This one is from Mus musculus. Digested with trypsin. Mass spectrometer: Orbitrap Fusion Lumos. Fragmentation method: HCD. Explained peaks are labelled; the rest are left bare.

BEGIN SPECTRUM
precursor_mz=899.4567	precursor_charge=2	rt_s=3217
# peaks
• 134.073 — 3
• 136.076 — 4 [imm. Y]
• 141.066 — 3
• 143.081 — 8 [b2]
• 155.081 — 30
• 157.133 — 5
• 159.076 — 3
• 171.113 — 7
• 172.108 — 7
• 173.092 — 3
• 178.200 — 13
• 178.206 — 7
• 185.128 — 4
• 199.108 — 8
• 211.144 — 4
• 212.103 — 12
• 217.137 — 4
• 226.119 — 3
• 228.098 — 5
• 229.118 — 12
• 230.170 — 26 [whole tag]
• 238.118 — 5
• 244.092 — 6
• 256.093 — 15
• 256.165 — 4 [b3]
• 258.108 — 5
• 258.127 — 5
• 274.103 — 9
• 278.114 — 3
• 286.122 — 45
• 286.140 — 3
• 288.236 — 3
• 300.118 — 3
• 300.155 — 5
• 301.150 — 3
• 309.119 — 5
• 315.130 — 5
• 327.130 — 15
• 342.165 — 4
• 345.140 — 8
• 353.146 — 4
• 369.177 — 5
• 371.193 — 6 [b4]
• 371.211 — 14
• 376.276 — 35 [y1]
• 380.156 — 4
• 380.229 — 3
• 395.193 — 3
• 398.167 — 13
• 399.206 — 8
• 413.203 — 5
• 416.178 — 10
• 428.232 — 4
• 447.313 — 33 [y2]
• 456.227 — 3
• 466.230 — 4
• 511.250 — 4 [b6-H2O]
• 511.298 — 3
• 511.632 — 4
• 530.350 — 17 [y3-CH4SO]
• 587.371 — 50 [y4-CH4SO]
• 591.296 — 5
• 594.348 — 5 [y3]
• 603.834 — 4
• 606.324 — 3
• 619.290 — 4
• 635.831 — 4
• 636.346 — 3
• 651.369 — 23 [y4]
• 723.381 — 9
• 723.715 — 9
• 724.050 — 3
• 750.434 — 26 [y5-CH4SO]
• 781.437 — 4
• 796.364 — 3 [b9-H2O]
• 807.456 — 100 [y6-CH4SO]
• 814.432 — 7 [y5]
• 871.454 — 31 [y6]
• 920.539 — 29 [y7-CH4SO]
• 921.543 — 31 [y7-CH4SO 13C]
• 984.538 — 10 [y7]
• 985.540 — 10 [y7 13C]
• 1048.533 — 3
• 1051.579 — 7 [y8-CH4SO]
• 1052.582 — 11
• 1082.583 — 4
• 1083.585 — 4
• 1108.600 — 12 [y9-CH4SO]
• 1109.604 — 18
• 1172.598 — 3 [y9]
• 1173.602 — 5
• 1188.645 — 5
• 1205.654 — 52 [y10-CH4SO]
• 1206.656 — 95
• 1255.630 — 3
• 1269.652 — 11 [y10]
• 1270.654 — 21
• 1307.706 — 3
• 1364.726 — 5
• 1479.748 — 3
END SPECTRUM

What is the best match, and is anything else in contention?
AALDGTPGMIGYGM[+15.9949]AK[+229.1629]
Probability: 99%

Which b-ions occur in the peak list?
b2, b3 and b4.

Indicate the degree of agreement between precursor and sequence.
The mass error is -0.9 ppm, as the calculated m/z is 899.4575.

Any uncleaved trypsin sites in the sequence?
Count: 0.